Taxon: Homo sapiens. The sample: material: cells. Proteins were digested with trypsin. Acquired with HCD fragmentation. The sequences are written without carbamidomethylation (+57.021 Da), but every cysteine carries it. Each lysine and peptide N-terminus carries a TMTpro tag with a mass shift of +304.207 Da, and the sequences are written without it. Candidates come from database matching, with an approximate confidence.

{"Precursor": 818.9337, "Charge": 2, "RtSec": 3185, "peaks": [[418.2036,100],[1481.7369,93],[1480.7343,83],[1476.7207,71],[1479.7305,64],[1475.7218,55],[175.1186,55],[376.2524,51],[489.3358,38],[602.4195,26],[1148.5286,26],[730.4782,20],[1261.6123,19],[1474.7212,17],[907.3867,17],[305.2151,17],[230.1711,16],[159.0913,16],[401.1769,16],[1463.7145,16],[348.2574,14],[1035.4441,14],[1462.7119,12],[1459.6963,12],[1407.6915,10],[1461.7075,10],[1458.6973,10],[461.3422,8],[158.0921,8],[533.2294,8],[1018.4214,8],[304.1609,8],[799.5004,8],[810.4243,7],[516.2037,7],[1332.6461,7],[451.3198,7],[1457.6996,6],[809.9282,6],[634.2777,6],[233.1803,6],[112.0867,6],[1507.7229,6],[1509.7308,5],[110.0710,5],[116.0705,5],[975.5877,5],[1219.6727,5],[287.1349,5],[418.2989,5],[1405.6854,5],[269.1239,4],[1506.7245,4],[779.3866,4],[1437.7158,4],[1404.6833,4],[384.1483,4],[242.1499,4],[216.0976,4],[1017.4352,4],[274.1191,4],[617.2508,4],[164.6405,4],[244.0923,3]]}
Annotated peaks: immonium R-NH3 at 112.0867; y1-NH3 at 158.0921; immonium W at 159.0913; y1 at 175.1186; int(QS) at 216.0976; int(LQ) at 242.1499; int(NE) at 244.0923; int(SW) at 274.1191; y2-NH3 at 287.1349; y2 at 304.1609; tag ion at 305.2151; a1 at 348.2574; b1 at 376.2524; y3-NH3 at 401.1769; y3 at 418.2036; a2 at 461.3422; b2 at 489.3358; y4-NH3 at 516.2037; y4 at 533.2294; b3 at 602.4195; y5-NH3 at 617.2508; y5 at 634.2777; b4 at 730.4782; b5-H2O at 799.5004; parent-H2O(2+) at 809.9282; parent-NH3(2+) at 810.4243; y7 at 907.3867; y8-H2O at 1017.4352; y8-NH3 at 1018.4214; y8 at 1035.4441; y9 at 1148.5286; b8 at 1219.6727; y10 at 1261.6123
Proposed sequence: AILQSWTDNER
Certainty: 0.99
Modifications: only the fixed ones; Calculated monoisotopic mass: 1635.8541 Da; Mass error: -0.8 ppm; Share of listed intensity explained: 49%; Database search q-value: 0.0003; Organism: Homo sapiens; Residues the ladder does not order: S5-W6